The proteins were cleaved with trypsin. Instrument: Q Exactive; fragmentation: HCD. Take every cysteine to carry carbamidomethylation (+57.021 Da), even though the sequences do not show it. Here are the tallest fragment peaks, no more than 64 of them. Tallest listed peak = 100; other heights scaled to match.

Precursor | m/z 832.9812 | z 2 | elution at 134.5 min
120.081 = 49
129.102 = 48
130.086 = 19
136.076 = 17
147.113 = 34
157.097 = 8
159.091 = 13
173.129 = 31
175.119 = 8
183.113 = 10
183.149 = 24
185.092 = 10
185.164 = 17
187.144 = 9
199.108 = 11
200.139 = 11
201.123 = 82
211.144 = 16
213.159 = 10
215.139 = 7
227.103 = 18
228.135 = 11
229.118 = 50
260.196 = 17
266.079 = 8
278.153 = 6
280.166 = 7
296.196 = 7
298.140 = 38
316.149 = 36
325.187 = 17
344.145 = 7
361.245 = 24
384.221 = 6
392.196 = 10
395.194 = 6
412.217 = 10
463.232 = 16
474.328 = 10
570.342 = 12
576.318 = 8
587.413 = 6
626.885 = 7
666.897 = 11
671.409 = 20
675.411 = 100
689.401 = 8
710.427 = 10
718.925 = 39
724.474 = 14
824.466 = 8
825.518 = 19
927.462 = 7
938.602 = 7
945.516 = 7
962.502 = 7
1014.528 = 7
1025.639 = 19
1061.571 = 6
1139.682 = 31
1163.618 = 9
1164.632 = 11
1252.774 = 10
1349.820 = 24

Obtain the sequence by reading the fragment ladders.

Precursor (2+) at m/z 832.9812: neutral mass 1663.948 Da.

y series from the C-terminal end, starting value H2O + H+ (19.018):
y1 147.113: +128.095 = K
y2 260.196: +113.083 = L/I
y3 361.245: +101.049 = T
y4 474.328: +113.083 = L/I
y5 587.413: +113.085 = L/I
y6 724.474: +137.061 = H
y7 825.518: +101.044 = T
y8 938.602: +113.084 = L/I
y9 1025.639: +87.037 = S
y10 1139.682: +114.043 = N
y12 1349.820: +210.138 = a gap (could be L/I + P, in either order)
Gap between the last y ion and the whole peptide (MH+): 315.14 = a gap (could be E + W, in either order)

b ions: N-terminus first, starting mass one proton (1.007):
b2 229.118: +228.111 = a gap (could be D + L/I, or E + V, or M + P, in either order)
b3 316.149: +87.031 = S

From these steps alone: [gap 228.111]S[gap 210.138]NSLTHLLTLK. I and L are not distinguished.

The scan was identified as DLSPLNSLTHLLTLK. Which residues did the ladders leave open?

228.111 Da is DL, whose residues add up to 228.111.
210.138 Da is PL, whose residues add up to 210.137.
The whole peptide comes to 1663.951 Da, against 1663.948 measured.

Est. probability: 99%
Ions assigned:
y12 2+	675.411
a2	201.123
b2	229.118
y1-H2O	129.102
y13 2+	718.925
b3-H2O	298.140
b3	316.149
y1	147.113
y10	1139.682
int(PL-CO)	183.149
y3	361.245
y12	1349.820
y1-NH3	130.086
y7	825.518
y9	1025.639
int(PLN)	325.187
y2	260.196
int(PL)	211.144
y6	724.474
y10 2+	570.342
int(LN-CO)	200.139
int(LN)	228.135
y12-NH3 2+	666.897
int(SP)	185.092
int(SPLN)	412.217
y4	474.328
int(LT-CO)	187.144
precursor-NH3 2+	824.466
int(SP-CO)	157.097
y8	938.602
y11 2+	626.885
int(LT)	215.139
b4-H2O	395.194
y5	587.413